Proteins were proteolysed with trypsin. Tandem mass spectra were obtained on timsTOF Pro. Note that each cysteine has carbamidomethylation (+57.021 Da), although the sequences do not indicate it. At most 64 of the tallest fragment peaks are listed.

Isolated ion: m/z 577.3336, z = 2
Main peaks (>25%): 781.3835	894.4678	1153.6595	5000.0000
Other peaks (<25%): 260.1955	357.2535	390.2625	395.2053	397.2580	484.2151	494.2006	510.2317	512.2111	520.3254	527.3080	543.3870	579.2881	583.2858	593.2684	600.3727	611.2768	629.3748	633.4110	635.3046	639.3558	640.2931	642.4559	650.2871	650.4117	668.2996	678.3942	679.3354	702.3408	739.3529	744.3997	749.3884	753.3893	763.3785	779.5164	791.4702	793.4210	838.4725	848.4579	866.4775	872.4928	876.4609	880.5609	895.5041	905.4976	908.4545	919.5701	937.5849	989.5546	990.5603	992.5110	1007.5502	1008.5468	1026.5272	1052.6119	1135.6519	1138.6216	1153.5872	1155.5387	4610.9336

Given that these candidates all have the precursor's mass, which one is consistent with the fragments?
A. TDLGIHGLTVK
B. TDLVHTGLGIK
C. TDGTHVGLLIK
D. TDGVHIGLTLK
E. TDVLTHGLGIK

TDGTHVGLLIK, choice C. Matched ions (b and y): 3 for A, 5 for B, 14 for C, 8 for D and 5 for E.

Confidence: high, 99%
Fragment annotation:
* 260.1955 = y(2)
* 390.2625 = y(7)++
* 395.2053 = internal GTHV
* 484.2151 = a(5)
* 494.2006 = b(5)-H2O
* 512.2111 = b(5)
* 543.3870 = y(5)
* 583.2858 = a(6)
* 593.2684 = b(6)-H2O
* 611.2768 = b(6)
* 642.4559 = y(6)
* 650.2871 = b(7)-H2O
* 668.2996 = b(7)
* 753.3893 = a(8)
* 763.3785 = b(8)-H2O
* 779.5164 = y(7)
* 781.3835 = b(8)
* 866.4775 = a(9)
* 876.4609 = b(9)-H2O
* 880.5609 = y(8)
* 894.4678 = b(9)
* 919.5701 = y(9)-H2O
* 937.5849 = y(9)
* 1007.5502 = b(10)
* 1052.6119 = y(10)
* 1153.6595 = precursor